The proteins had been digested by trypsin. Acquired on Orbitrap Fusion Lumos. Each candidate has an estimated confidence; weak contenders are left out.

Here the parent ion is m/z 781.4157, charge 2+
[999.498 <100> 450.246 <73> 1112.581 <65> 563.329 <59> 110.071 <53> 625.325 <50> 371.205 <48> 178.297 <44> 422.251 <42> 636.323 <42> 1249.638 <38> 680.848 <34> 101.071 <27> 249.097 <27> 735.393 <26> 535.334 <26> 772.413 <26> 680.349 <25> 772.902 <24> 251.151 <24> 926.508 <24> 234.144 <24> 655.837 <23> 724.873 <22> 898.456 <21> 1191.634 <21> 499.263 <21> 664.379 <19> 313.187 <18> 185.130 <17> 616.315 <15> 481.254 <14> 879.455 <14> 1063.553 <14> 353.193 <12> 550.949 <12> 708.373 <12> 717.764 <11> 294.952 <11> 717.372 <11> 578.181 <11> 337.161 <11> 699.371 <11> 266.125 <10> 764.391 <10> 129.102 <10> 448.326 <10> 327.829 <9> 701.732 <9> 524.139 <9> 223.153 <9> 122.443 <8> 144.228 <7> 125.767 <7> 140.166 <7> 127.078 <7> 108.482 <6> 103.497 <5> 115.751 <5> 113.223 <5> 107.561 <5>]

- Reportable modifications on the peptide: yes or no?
  No, none.

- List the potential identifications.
    LAQHITYVHQHSK (confidence 99%)

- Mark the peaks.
  101.071 Q immonium; 110.071 H immonium; 129.102 y(1)-H2O; 185.130 b(2); 223.153 internal-HI-CO; 234.144 y(2); 251.151 internal-HI; 266.125 internal-QH; 313.187 b(3); 337.161 internal-AQH; 353.193 y(3)-H2O; 371.205 y(3); 422.251 a(4); 450.246 b(4); 481.254 y(4)-H2O; 499.263 y(4); 535.334 a(5); 563.329 b(5); 616.315 y(10)-H2O++; 625.325 y(10)++; 636.323 y(5); 655.837 b(11)-H2O++; 664.379 b(6); 680.349 y(11)-H2O++; 680.848 y(11)-NH3++; 708.373 b(12)++; 717.372 y(6)-H2O; 724.873 y(12)++; 735.393 y(6); 772.413 p-H2O++; 772.902 p-NH3++; 898.456 y(7); 926.508 b(8); 999.498 y(8); 1112.581 y(9); 1191.634 b(10); 1249.638 y(10)

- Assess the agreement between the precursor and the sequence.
  Error in ppm: +0.5 (calculated m/z 781.4153).

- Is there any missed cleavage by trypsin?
  No site was missed.

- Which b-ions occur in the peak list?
  b2, b3, b4, b5, b6, b8, b10 and b12.